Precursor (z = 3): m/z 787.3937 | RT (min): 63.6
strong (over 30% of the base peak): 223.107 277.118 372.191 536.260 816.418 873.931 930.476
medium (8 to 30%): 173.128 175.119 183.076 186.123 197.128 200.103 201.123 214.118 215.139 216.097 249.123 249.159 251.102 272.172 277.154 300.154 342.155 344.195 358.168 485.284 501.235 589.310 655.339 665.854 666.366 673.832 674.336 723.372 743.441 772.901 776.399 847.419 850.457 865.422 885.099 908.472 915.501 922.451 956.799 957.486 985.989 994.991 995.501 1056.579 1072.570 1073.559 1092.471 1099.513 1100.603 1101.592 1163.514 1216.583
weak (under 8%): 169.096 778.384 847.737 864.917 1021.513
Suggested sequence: (-17.03)-QLFEIDSVDTEGKGDIQQARK
Confidence in the match: confident, 99%
PTMs: cyclisation to pyroglutamate on the N-terminus
Molecular formula: C101H162N28O37
Precursor error: -2.7 ppm
Share of listed intensity explained: 39%
Bonds covered: 10 of 20
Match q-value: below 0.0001
Taxon: Homo sapiens
Measured neutral mass: 2359.159 Da
Fragment annotation: 743.44 is y(6), 915.50 is y(8), 1100.60 is y(10), 665.85 is y(12) 2+, 723.37 is y(13) 2+, 772.90 is y(14) 2+, 816.42 is y(15) 2+, 873.93 is y(16) 2+, 930.48 is y(17) 2+, 994.99 is y(18) 2+, 372.19 is b(3), 501.24 is b(4), 485.28 is y(4)-NH3, 864.92 is y(16)-H2O 2+, 865.42 is y(16)-NH3 2+, 985.99 is y(18)-H2O 2+, 197.13 is a(2), 344.20 is a(3), 358.17 is internal-GKGD, 995.50 is y(18) 2+ iso1

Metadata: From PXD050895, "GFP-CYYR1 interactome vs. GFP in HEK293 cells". The sample was obtained from Homo sapiens. Experimental condition: strain: HEK293; material: cell lysate; extract: GFP-Trap affinity pull-down. The sample was digested using trypsin. Instrument and fragmentation method: Q Exactive HF-X, HCD.